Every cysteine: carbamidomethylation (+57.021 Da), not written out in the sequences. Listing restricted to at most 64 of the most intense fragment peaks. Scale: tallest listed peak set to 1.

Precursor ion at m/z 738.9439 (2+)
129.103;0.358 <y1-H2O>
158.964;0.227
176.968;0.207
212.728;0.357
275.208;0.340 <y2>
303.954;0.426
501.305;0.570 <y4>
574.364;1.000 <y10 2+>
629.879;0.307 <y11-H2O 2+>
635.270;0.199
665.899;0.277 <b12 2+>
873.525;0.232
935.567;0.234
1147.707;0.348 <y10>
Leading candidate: VTEPPKKPVPEKK
Certainty: 90%
Other contenders: none close
Elemental formula: C68H117N17O19
Cleavages seen: 4 of 12
Species: Mus musculus
Precursor neutral mass: 1475.873 Da
Residues the ladder does not order: V1-E3, P4-V9, P10-E11

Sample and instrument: Organism of origin: Mus musculus. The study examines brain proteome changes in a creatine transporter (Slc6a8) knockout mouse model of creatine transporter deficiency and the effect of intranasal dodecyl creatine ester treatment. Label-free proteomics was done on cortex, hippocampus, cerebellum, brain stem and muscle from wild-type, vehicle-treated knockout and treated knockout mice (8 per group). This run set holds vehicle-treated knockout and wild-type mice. Protease: trypsin. Mass spectrometer Q Exactive HF, fragmentation HCD.